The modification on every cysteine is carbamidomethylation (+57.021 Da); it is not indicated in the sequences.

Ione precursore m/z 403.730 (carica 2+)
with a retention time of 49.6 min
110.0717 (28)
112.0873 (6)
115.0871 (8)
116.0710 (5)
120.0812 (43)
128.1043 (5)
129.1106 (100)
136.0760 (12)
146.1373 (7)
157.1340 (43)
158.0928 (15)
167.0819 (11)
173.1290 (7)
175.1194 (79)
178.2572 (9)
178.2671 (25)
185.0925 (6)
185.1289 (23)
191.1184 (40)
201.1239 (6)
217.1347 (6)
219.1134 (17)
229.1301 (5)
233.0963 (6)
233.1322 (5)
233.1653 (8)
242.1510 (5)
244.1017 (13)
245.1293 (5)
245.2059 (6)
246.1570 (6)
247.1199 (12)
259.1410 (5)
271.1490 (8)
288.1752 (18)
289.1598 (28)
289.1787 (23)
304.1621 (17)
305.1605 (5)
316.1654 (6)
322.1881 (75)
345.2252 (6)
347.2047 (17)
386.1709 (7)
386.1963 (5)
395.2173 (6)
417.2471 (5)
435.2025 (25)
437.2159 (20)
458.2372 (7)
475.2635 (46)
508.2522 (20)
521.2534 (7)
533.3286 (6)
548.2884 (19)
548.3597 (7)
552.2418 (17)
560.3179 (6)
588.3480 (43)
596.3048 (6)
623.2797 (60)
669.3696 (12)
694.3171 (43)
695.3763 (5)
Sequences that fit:
1) AFIQATR 0.90
Modifications: none | Elemental formula: C36H59N11O10 | Matched intensity: 29% | Bond coverage: 4 of 6 | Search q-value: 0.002 | Source protein: Thiamine pyrimidine synthase (RHE_CH03866, Q2K3H4) | Order not shown by the fragments: A1-F2, A5-T6
Peak identities:
  175.1194 y1
  347.2047 y3
  475.2635 y4
  588.3480 y5
  219.1134 b2
  158.0928 y1-NH3
  259.1410 y2-NH3
  458.2372 y4-NH3
  229.1301 y4-H2O(2+)
  191.1184 a2
  395.2173 parent-NH3(2+)
  112.0873 imm R-NH3
  120.0812 imm F

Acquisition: Source species: Rhizobium etli CFN 42. Conditions of this sample: strain: CFN42; material: free-living cells; setting: free-living culture; time: 6 h growth; medium: minimal medium with ammonium chloride and succinate. Proteins were digested with trypsin. Acquisition details: instrument LTQ, fragmentation HCD.